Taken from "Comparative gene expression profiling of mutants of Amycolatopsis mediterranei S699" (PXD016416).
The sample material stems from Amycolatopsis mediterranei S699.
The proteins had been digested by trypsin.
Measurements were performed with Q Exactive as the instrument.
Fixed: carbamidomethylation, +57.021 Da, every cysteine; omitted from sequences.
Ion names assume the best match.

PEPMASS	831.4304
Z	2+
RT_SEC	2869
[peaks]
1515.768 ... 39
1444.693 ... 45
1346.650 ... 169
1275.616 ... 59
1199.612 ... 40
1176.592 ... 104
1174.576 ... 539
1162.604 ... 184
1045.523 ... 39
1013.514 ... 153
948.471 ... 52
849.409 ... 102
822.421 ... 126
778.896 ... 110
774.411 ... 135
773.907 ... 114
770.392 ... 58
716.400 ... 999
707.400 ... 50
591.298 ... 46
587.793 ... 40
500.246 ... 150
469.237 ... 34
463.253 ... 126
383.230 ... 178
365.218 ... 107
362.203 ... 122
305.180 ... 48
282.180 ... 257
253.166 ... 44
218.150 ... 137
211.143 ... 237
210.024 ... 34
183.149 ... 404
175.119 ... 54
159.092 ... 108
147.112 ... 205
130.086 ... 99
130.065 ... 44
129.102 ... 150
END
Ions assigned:
- 129.10: y1-H2O
- 130.09: y1-NH3
- 147.11: y1
- 159.09: imm W
- 183.15: internal-PL-CO
- 211.14: internal-PL
- 218.15: y2
- 305.18: y3
- 362.20: y4
- 463.25: y5
- 500.25: b4
- 591.30: b10-H2O^2
- 707.40: y13-H2O^2
- 716.40: y13^2
- 773.91: y14^2
- 774.41: y14^2 isotope
- 822.42: parent-H2O^2
- 1013.51: b9
- 1162.60: y11
- 1199.61: b10
- 1444.69: b13
- 1515.77: b14
Top candidate: DDLRPLTTTWTGSAK
Assignment confidence: 99%
PTMs: none; Molecular formula: C72H116N20O25; Calculated mass: 1660.8420 Da; Backbone bonds with an ion: 9 of 14; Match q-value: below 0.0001; Protein match: ESAT-6-like protein (RAM_03690, A0A9R0NRC7); Protein positions: 37-51